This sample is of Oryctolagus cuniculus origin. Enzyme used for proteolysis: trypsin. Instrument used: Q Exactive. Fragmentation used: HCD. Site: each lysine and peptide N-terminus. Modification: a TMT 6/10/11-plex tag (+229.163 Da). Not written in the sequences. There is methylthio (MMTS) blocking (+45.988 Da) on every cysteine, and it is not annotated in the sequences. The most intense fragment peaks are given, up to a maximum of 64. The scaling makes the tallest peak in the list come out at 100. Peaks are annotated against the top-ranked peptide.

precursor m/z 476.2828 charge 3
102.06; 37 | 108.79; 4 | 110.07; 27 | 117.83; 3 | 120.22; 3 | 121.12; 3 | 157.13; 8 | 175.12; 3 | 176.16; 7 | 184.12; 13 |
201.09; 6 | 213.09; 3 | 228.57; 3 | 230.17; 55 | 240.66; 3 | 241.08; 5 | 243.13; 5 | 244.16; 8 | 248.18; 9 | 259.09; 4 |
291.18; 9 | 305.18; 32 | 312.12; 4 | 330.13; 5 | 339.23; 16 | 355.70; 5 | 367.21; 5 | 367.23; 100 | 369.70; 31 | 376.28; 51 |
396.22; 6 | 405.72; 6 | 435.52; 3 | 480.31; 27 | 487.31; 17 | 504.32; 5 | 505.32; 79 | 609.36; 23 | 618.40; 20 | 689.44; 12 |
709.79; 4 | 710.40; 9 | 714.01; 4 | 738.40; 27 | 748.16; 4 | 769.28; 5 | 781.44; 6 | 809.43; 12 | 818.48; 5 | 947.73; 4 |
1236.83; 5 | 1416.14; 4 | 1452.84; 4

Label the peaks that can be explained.
376.28 is y1 | 505.32 is y2 | 618.40 is y3 | 689.44 is y4 | 818.48 is y5 | 367.23 is b1 | 184.12 is b1++ | 480.31 is b2 | 240.66 is b2++ | 609.36 is b3 | 305.18 is b3++ | 738.40 is b4 | 369.70 is b4++ | 809.43 is b5 | 487.31 is y2-H2O | 244.16 is y2-H2O++ | 396.22 is b5-H2O++ | 339.23 is a1 | 710.40 is a4 | 781.44 is a5 | 201.09 is int. EA | 241.08 is int. EE-H2O | 243.13 is int. IE | 259.09 is int. EE | 312.12 is int. EEA-H2O | 330.13 is int. EEA | 102.06 is imm E | 110.07 is imm H | 230.17 is cleaved tag

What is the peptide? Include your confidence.
1) HIEEAIEK, probability 99%

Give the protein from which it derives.
Glutamine synthetase (GLUL, G1SW00), residues 269 to 276.

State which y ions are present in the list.
y1, y2, y3, y4 and y5.